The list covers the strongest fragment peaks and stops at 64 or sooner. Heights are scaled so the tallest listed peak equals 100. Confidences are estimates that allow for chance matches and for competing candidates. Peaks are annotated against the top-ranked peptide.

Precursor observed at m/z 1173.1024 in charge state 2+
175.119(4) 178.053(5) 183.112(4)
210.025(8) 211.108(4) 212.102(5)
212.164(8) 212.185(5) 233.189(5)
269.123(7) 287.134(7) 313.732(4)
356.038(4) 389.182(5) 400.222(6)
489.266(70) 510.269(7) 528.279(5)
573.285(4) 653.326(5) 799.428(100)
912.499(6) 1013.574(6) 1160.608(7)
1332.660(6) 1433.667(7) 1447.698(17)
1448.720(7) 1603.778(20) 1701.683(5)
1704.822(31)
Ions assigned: y5 489.266, y9 912.499, y10 +T 1013.574, y14 1447.698, y16 +GV 1603.778, y17 +T 1704.822, b3 +GTQ 287.134, b4 +I 400.222, b6 +GA 528.279, b9 +ITG 799.428, b14 1332.660, b15 +T 1433.667, b3-H2O 269.123, b6-H2O 510.269, internal PN 212.102
Candidate peptides:
* GTQIGAITGVDGDFTLPNVPSSAK: 0.90
Modifications: none
Elemental formula: C102H165N27O36
Calculated monoisotopic mass: 2344.1911 Da
Matched intensity: 78%
Precursor neutral mass: 2344.190 Da
Stretches of unproven order: G1-Q3, G5-A6, D11-F14, L16-V19, P20-K24

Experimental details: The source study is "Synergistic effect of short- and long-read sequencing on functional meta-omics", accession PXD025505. The sample: organism: human gut metagenome; material: feces; clinical group: healthy; extract: protein fraction from sequential DNA/RNA/protein extraction, in-gel tryptic digest. Enzymatic digestion was performed using trypsin. What were the spectra measured on? Q Exactive HF.